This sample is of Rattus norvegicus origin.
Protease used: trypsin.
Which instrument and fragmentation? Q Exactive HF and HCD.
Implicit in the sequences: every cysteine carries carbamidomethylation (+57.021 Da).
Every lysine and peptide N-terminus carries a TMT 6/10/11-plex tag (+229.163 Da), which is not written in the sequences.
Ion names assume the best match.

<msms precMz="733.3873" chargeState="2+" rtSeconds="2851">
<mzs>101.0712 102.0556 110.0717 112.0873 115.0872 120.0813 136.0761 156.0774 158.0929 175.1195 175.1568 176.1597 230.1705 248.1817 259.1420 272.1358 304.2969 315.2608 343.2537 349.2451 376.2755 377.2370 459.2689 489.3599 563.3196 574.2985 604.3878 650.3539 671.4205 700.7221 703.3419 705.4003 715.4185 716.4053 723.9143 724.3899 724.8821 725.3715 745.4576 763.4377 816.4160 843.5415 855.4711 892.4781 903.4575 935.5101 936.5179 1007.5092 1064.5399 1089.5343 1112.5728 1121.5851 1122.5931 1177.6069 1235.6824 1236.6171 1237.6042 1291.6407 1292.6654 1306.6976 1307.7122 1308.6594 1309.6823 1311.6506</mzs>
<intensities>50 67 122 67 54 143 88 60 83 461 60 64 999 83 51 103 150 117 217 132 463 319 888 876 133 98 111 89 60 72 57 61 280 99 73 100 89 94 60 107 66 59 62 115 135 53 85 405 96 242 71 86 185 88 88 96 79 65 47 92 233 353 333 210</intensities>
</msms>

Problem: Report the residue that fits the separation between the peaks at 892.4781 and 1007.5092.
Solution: Taking the difference yields 115.0311, in agreement with aspartate (D), residue mass 115.0269.

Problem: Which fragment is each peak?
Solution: [(175.1195, "y1"), (459.2689, "y4"), (574.2985, "y5"), (703.3419, "y6"), (816.4160, "y7"), (903.4575, "y8"), (1089.5343, "y9"), (377.2370, "b1"), (563.3196, "b2"), (650.3539, "b3"), (763.4377, "b4"), (892.4781, "b5"), (1007.5092, "b6"), (1064.5399, "b7"), (1177.6069, "b8"), (1291.6407, "b9"), (158.0929, "y1-17"), (272.1358, "y2-17"), (349.2451, "a1"), (724.3899, "parent-18^2+"), (724.8821, "parent-17^2+"), (102.0556, "imm. E"), (112.0873, "imm. R-17"), (120.0813, "imm. F"), (230.1705, "tag ion")]

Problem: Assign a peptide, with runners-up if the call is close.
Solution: {"FWSLEDGLNR": "99%"}

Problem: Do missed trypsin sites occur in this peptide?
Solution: Zero missed sites.

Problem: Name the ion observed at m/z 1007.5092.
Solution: The annotation at m/z 1007.5092 is b6, which stands for the first 6 residues (FWSLED), charge 1+.

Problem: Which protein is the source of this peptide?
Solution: Tudor-interacting repair regulator protein (Nudt16l1, A0A8I6A320), residues 83 to 92; the same sequence is also encoded elsewhere (other genes: 1).

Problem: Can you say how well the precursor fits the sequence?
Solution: The computed m/z is 733.3855; the error is therefore +2.5 ppm.